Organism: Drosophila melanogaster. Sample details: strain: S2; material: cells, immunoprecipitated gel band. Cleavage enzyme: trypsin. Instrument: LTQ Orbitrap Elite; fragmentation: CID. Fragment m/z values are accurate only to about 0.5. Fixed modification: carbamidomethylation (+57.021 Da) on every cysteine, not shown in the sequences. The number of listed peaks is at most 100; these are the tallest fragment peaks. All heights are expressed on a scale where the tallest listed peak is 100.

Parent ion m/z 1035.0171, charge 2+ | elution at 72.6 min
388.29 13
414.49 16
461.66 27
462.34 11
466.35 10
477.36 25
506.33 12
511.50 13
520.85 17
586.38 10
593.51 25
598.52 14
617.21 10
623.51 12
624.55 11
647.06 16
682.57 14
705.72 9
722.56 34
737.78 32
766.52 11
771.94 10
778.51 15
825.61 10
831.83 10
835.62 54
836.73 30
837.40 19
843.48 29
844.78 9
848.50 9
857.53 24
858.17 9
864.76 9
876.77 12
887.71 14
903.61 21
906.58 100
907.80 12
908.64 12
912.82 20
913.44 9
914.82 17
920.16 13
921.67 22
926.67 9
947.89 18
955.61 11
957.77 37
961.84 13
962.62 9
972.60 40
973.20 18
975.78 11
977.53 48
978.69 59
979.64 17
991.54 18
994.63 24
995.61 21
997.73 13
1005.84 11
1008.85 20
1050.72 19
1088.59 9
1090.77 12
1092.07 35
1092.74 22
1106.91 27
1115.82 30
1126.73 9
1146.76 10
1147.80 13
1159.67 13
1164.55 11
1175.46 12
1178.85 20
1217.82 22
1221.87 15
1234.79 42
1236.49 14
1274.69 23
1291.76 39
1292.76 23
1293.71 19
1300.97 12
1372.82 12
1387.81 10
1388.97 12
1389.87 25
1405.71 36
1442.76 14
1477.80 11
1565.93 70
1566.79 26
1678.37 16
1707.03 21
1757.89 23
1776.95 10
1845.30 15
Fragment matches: 593.51 = y5, 722.56 = y6 +E, 835.62 = y7 +L, 906.58 = y8 +A, 977.53 = y9 +A, 1090.77 = y10 +L, 1291.76 = y12 +NS, 778.51 = b6, 1092.74 = b9 +NSL, 1234.79 = b11 +AA, 1387.81 = y13-NH3, 1146.76 = b10-NH3, 1217.82 = b11-NH3, 477.36 = a4, 836.73 = y7 isotope, 1292.76 = y12 isotope
Candidate peptides: {"VYEICLNSLAALEDIAM(+15.99)K": "90%"}
Modifications: oxidation on M17; Monoisotopic mass: 2068.0221 Da; Share of listed intensity explained: 26%; Cleavages seen: 7 of 17; Measured neutral mass: 2068.020 Da; Order not shown by the fragments: V1-L6, N7-S8, D14-K18